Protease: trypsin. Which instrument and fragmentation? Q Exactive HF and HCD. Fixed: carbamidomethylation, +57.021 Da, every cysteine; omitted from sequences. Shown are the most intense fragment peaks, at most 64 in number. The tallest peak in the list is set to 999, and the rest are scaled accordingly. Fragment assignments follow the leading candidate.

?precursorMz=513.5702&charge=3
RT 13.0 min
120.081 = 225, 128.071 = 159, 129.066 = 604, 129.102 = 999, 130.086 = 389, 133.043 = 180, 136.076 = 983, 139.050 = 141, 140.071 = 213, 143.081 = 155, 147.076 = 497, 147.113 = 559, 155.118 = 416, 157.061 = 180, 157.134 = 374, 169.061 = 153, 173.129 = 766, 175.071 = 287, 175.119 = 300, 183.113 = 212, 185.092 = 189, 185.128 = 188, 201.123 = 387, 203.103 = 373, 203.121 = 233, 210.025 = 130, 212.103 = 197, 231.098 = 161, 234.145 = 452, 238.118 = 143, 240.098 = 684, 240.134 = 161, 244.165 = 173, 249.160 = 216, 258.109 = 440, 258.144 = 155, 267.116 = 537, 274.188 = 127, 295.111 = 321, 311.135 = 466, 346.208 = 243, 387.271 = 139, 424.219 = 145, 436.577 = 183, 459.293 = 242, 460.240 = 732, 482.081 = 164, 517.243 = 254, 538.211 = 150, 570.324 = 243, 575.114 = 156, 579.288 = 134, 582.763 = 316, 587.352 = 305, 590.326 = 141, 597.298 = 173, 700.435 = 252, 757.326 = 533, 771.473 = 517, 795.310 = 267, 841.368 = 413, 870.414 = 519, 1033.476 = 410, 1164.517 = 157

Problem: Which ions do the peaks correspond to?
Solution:
y1 +K	147.113
y2 +S	234.145
y4 +PE	460.240
y5 +H	597.298
y6 +C	757.326
y7 +I	870.414
y8 +Y	1033.476
y8++	517.243
y9 +M	1164.517
y9++	582.763
b2 +SS	175.071
y1-H2O	129.102
y1-NH3	130.086
y5-H2O	579.288
b2-H2O	157.061
b3-H2O	258.109
a2	147.076
imm C(cam)	133.043
imm Y	136.076

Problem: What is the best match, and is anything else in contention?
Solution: SSTVMYICHPESK - high

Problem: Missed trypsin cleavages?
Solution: No site was missed.